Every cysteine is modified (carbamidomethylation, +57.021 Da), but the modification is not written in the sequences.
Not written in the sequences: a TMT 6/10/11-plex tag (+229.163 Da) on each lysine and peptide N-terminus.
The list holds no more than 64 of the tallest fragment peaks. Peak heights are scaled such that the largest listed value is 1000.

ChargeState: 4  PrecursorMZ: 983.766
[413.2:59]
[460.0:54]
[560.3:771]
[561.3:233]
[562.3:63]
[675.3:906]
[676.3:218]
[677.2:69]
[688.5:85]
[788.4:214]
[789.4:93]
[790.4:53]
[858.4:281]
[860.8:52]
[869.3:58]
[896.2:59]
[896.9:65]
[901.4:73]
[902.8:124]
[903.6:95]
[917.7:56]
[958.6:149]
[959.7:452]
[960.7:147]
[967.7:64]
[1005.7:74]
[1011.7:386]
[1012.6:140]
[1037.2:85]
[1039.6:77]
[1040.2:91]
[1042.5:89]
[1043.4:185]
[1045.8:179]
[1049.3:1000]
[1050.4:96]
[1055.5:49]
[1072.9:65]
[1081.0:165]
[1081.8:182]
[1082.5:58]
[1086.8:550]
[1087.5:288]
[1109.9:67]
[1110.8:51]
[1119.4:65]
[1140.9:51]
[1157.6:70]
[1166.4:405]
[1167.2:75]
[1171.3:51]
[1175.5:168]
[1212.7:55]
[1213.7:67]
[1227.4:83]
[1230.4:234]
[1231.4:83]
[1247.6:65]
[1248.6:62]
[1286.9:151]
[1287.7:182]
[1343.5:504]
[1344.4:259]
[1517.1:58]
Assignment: TLPTLQELHLSDNLLGDAGLQLLCEGLLDPQCR (almost certain)
Elemental formula: C167[13C]4H284N45[15N]O55S2
Bonds covered: 15 of 32
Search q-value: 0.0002
Protein: Ribonuclease inhibitor (RNH1, P13489)
Protein positions: 111-143
Organism: Homo sapiens
Precursor neutral mass: 3931.035 Da
Order taken from the database: T1-L10, S11-L15, G16-D17, P30-R33
What each peak is:
560.3 y4
561.3 y4 13C
675.3 y5
676.3 y5 13C
688.5 b10++
788.4 y6
789.4 y6 13C
901.4 y7
958.6 y8
959.7 b15++
1045.8 b17++
1055.5 y19-H2O++
1081.0 b18++
1087.5 y9
1109.9 b19++
1166.4 b20++
1230.4 b21++
1247.6 y10
1248.6 y10 13C
1286.9 b22++
1343.5 b23++

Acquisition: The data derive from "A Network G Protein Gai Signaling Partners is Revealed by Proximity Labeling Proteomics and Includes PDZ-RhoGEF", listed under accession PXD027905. The biological source of the sample is Homo sapiens. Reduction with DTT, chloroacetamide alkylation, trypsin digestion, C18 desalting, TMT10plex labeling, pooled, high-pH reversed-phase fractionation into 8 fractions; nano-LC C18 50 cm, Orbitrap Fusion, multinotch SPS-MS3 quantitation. Enzyme: trypsin. The peptide ions were fragmented by CID; the mass spectrometer was Orbitrap Fusion. Fragment m/z values are accurate only to about 0.5.